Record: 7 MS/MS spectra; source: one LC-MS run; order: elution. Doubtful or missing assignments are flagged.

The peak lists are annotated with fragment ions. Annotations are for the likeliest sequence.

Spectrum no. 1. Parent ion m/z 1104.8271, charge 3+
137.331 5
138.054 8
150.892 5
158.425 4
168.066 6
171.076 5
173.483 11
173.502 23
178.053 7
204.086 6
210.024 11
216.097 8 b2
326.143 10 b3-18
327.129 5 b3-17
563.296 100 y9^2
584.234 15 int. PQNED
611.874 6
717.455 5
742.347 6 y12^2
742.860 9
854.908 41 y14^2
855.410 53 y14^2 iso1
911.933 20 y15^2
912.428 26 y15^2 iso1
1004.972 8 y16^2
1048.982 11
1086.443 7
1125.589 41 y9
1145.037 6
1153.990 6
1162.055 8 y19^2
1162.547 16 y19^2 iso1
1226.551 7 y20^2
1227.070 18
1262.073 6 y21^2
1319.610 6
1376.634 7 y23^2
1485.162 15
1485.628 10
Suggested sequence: NTQSEDNAELNSWNPQNEDPPRELC[+57.0215]TPR at M+1 [uncertain, 60%]; else NTQSEDNAELNSWN[+0.9840]PQNEDPPRELC[+57.0215]TPR [outside chance, 15%]; else NTQSEDNAELN[+0.9840]SWNPQNEDPPRELC[+57.0215]TPR [outside chance, 10%]

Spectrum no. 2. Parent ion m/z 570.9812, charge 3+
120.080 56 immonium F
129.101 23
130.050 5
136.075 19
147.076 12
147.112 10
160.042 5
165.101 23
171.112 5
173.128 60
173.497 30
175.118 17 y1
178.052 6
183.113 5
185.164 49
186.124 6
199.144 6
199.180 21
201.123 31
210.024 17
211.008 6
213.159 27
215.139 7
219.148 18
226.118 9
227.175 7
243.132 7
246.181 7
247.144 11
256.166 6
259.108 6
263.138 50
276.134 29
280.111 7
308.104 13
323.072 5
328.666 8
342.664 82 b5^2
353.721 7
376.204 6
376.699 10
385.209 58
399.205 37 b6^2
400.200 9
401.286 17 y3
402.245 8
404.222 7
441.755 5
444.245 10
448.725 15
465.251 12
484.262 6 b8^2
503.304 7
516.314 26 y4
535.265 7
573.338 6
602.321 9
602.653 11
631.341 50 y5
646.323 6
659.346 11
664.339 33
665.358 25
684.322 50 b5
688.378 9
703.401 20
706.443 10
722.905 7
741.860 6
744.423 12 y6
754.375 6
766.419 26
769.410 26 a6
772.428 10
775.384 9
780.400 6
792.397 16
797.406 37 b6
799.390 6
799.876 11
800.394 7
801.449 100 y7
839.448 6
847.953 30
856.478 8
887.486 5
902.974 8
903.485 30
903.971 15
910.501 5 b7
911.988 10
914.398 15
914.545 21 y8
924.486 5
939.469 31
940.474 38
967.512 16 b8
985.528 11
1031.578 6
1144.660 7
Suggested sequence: FRHENIIGIN[+0.9840]DIIR [secure, 99%]
Mods: deamidation on N10; Molecular formula: C76H123N23O22; Precursor mass error: +0.3 ppm; Bond coverage: 8 of 13; Order taken from the database: F1-N5

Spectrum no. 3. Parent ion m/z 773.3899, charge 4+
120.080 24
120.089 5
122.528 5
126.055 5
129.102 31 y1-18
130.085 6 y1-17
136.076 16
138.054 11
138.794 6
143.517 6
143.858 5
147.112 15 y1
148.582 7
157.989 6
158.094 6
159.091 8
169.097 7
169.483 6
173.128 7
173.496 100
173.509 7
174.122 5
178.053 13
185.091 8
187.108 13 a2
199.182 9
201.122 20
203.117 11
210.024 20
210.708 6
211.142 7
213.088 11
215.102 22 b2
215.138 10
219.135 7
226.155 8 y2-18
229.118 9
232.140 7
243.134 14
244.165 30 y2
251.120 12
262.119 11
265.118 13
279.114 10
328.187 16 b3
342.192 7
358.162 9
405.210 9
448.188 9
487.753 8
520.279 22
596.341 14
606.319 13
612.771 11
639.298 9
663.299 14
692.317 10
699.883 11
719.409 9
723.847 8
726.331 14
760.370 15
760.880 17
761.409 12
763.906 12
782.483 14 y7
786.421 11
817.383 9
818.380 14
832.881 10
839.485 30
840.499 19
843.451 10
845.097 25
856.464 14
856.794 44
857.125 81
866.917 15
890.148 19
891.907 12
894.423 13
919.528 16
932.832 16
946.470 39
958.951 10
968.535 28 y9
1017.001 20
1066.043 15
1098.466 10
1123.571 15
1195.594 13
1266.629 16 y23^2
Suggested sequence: VDLETPSLDVHM[+15.9949]ESPDINIEGPDVKVPK at M+1 [probable, 85%]
Mods: oxidation on M12; Molecular formula: C134H217N33O48S; Bond coverage: 7 of 27; Order taken from the database: V1-D2, E4-T5, P6-I19, E20-G21, P22-V26

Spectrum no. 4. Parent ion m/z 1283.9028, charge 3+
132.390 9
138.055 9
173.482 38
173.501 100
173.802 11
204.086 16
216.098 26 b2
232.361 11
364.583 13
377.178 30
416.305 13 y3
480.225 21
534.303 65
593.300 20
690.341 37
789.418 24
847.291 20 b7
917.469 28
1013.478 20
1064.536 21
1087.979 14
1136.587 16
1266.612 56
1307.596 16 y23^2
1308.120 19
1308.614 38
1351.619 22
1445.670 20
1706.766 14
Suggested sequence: SQEDEEEISTSPGVSEFVSDAFDTC[+57.0215]SLNQEDLRK at M+1 [outside chance, 25%]; else SQEDEEEISTSPGVSEFVSDAFDTC[+57.0215]SLN[+0.9840]QEDLRK [outside chance, 20%]; else SQEDEEEISTSPGVSEFVSDAFDTC[+57.0215]SLNQ[+0.9840]EDLRK [outside chance, 15%]

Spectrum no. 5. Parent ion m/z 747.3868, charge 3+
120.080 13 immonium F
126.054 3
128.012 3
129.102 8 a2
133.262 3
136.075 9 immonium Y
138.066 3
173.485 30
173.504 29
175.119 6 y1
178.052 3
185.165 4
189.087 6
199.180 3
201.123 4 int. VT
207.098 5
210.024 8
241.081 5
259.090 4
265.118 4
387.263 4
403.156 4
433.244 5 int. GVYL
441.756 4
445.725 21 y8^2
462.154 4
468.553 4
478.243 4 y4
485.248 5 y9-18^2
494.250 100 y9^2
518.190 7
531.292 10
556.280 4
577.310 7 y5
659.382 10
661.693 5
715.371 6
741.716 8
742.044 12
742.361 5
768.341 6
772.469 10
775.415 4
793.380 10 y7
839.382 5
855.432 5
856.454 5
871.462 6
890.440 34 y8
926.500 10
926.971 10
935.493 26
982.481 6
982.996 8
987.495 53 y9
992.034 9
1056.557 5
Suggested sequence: VGVYLFTASSGGLPPSEVTMAR at M+1 [probable, 90%]
Mods: none; Molecular formula: C100H159N25O31S; Bond coverage: 6 of 21; Order taken from the database: V1-L13, S16-E17, T19-A21

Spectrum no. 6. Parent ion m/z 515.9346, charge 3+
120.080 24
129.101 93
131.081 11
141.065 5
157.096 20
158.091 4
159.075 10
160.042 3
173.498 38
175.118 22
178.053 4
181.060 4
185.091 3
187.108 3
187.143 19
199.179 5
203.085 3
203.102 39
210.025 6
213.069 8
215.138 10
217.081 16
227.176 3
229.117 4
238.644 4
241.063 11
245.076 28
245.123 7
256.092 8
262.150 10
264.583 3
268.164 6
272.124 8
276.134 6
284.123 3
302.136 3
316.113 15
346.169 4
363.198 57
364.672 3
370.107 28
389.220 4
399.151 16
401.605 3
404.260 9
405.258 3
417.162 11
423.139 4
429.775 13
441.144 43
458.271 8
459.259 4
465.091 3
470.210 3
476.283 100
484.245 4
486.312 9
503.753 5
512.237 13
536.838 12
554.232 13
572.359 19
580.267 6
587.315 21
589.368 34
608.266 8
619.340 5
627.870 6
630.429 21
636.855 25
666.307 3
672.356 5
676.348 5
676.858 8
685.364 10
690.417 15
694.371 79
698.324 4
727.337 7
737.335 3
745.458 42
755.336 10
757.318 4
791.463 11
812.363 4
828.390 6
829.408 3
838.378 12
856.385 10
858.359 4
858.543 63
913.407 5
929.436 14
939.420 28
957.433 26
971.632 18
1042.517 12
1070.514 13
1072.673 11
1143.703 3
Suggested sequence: no reliable match

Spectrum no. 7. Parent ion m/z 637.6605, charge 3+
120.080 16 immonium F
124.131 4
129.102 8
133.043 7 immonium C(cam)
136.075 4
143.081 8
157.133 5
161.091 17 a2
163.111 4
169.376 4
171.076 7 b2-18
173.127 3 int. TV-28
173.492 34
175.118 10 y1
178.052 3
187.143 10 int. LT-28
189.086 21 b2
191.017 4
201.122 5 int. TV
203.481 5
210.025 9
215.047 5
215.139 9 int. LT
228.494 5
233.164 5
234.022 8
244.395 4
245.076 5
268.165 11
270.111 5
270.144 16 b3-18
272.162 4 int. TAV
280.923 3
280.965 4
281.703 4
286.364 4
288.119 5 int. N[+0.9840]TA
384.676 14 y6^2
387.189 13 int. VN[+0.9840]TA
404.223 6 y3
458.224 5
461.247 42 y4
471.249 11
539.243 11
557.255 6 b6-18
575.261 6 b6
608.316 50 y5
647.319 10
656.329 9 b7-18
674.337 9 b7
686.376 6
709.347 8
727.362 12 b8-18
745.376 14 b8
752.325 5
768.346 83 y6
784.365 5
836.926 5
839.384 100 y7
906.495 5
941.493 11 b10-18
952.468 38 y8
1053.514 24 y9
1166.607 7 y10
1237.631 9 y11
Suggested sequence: STVN[+0.9840]TAVALTLAC[+57.0215]FGTQR [probable, 95%]
Mods: deamidation on N4 and carbamidomethylation on C13; Molecular formula: C81H135N23O28S; Precursor mass error: +1.5 ppm; Bond coverage: 12 of 17; Order taken from the database: S1-T2, V3-A6, T16-Q17

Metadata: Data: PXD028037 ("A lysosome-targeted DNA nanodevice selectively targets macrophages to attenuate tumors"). The sample analysed here came from Mus musculus. The study asks why tumor-associated macrophages cross-present antigens poorly, linking this to hyperactive lysosomal cysteine protease activity, and tests a lysosome-targeted DNA nanodevice (E64-DNA) that inhibits these proteases in mouse tumor models. Proteomics compared whole-cell lysates of M1 and M2 bone marrow-derived macrophages and sorted M1-like and M2-like tumor-associated macrophages. Digestion enzyme: trypsin. The peptide ions were fragmented by HCD; the mass spectrometer was Orbitrap Fusion Lumos.